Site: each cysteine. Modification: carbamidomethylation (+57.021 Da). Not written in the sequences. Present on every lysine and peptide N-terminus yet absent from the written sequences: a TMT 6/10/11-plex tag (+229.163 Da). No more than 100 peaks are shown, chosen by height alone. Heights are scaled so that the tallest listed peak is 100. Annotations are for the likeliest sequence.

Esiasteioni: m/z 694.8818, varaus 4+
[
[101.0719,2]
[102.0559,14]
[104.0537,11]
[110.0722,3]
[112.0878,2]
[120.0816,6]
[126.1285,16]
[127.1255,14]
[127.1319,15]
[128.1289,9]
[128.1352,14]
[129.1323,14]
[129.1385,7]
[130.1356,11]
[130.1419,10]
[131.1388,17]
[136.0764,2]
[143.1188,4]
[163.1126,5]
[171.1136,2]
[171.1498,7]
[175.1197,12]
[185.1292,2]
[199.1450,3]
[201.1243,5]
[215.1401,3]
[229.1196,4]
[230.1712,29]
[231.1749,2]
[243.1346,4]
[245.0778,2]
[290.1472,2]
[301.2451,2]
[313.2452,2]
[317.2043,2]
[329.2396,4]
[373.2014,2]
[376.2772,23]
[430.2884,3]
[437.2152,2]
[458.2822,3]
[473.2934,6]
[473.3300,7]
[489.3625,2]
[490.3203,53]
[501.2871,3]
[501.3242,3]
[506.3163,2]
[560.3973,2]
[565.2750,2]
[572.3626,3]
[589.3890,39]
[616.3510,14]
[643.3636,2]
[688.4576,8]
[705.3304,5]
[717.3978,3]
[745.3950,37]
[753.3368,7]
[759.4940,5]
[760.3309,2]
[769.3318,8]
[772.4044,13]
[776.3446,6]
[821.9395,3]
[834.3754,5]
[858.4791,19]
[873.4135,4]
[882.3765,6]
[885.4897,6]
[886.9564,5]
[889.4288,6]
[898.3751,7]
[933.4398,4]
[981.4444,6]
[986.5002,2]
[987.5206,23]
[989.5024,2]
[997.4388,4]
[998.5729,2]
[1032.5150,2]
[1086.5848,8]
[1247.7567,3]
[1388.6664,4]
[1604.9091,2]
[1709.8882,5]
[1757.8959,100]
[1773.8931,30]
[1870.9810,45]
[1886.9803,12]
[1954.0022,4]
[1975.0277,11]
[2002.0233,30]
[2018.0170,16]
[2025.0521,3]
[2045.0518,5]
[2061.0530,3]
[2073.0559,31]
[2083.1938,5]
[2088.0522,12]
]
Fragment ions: {"101.0719": "immonium Q", "102.0559": "immonium E", "104.0537": "immonium M", "112.0878": "immonium R-NH3", "126.1285": "reporter ion", "127.1255": "reporter ion", "127.1319": "reporter ion", "128.1289": "reporter ion", "128.1352": "reporter ion", "129.1323": "reporter ion", "129.1385": "reporter ion", "130.1356": "reporter ion", "130.1419": "reporter ion", "131.1388": "reporter ion", "143.1188": "internal AV-CO", "171.1136": "internal AV", "171.1498": "internal VV-CO", "199.1450": "internal VV", "201.1243": "internal DI-CO", "215.1401": "internal EL-CO", "229.1196": "internal DI", "230.1712": "whole tag", "231.1749": "whole tag+i", "243.1346": "internal EL", "245.0778": "internal ED", "301.2451": "a1", "329.2396": "b1", "376.2772": "y1", "430.2884": "a2", "458.2822": "b2", "473.2934": "y2-NH3", "490.3203": "y2", "572.3626": "y3-NH3", "589.3890": "y3", "643.3636": "b4", "688.4576": "y4", "759.4940": "y5", "772.4044": "b5", "821.9395": "b12^2", "885.4897": "b6", "998.5729": "b7", "1757.8959": "b13", "1870.9810": "b14", "2018.0170": "b15", "2025.0521": "b16-CH4SO"}
Candidate: VEGQELLVMREEDIM(ox)AVVNK (confidence 0.80) or VEGQELLVM(ox)REEDIMAVVNK (confidence 0.15)
Measured neutral mass: 2775.498 Da

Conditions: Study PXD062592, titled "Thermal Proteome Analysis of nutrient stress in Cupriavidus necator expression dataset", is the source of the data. The sample originates from Cupriavidus necator H16. Conditions of this sample: strain: H16; material: cells. Protease used: trypsin. Spectra were acquired on Q Exactive. Multiply charged fragments may be listed at their singly charged m/z, since the data were charge-deconvoluted.